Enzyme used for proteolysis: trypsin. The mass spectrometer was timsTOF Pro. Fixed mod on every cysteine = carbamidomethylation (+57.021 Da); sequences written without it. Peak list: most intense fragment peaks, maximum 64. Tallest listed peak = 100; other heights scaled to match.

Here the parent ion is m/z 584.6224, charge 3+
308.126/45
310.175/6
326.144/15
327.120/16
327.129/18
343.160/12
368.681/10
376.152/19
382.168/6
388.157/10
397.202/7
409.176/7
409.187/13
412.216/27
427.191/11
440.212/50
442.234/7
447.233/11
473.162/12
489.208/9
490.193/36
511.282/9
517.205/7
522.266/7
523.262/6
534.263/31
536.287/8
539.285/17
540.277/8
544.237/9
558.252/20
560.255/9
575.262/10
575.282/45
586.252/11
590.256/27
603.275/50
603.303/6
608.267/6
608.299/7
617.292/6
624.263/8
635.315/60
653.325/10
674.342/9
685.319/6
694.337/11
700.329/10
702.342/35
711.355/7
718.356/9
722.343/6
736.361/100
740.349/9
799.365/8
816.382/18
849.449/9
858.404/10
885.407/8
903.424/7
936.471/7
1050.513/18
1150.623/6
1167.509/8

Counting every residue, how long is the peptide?
15 amino acid residues.

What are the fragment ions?
310.175 = y2+ | 447.233 = y3+ | 534.263 = y4+ | 635.315 = y5+ | 736.361 = y6+ | 368.681 = y6++ | 849.449 = y7+ | 936.471 = y8+ | 1050.513 = y9+ | 376.152 = b3+ | 490.193 = b4+ | 603.275 = b5+ | 702.342 = b6+ | 816.382 = b7+ | 903.424 = b8+ | 617.292 = y5-H2O+ | 718.356 = y6-H2O+ | 473.162 = b4-NH3+ | 586.252 = b5-NH3+ | 685.319 = b6-NH3+ | 799.365 = b7-NH3+ | 885.407 = b8-H2O+ | 575.282 = a5+ | 326.144 = int. TSH | 327.129 = int. PDN | 343.160 = int. DNL | 388.157 = int. SHY | 427.191 = int. TTSH | 440.212 = int. PDNL | 489.208 = int. TSHY | 653.325 = int. PDNLVN

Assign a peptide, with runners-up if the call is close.
YPDNLVNSLTTSHYK
Reliability: probable, 95%